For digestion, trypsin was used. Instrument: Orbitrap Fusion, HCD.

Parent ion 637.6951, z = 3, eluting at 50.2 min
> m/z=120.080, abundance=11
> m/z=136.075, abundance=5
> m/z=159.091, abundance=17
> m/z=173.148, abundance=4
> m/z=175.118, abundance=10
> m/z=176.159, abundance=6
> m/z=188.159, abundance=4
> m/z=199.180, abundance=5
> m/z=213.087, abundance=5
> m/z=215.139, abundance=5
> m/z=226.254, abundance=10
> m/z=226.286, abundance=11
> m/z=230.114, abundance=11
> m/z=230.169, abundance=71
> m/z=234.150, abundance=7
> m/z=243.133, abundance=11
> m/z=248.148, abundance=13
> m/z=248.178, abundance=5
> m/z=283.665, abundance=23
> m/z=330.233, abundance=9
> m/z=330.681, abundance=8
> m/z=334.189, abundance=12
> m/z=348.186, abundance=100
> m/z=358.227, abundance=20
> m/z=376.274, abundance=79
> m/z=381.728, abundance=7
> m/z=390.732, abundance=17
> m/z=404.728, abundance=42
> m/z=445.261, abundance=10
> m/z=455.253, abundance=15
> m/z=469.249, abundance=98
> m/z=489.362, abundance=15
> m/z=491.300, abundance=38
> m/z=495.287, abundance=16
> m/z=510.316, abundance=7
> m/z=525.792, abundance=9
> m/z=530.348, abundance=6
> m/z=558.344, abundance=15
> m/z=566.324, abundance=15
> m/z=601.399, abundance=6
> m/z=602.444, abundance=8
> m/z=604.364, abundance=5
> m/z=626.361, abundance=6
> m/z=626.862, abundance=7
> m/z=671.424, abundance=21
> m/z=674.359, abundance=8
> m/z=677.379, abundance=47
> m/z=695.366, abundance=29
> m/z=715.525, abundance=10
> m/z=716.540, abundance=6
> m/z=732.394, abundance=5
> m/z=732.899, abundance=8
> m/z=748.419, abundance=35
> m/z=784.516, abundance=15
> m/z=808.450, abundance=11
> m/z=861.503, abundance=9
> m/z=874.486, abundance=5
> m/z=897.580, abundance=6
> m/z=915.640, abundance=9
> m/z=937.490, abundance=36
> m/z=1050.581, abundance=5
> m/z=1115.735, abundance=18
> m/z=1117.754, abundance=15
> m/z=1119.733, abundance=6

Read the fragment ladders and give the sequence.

Precursor m/z 637.6951, charge 3+, neutral mass 1910.063 Da.

y series, C-terminal residue first, counted from water plus a proton (19.018):
y1 376.274: +357.256 = K(+229.16)
y2 491.300: +115.026 = D
y3 677.379: +186.079 = W
y4 748.419: +71.040 = A
y5 861.503: +113.084 = L/I
Intact peptide (MH+) less the final y ion: 1049.57 = an unresolved gap

b ions, from the N-terminus, starting at a proton (1.007):
b1 358.227: +357.220 = Q with the terminal +229.16
b2 495.287: +137.060 = H
b3 566.324: +71.037 = A
b4 695.366: +129.042 = E
b5 808.450: +113.084 = L/I
b6 937.490: +129.040 = E
b7 1050.581: +113.091 = L/I

[TMT6plex]-QHAEIEILAWDK[TMT6plex], calculated mass 1910.067 Da, is the peptide that was matched. These steps cannot tell L from I.

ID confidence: confident
Peak annotations: imm. W (159.091), EI-CO internal (215.139), cleaved tag (230.169), EI internal (243.133), b2 2+ (248.148), b3 2+ (283.665), a1 (330.233), y3-NH3 2+ (330.681), b4 2+ (348.186), b1 (358.227), y1 (376.274), b5 2+ (404.728), b6 2+ (469.249), y2 (491.300), b2 (495.287), b7 2+ (525.792), b3 (566.324), y3 (677.379), b4 (695.366), y4 (748.419), b5 (808.450), y5 (861.503), b6 (937.490), b7 (1050.581)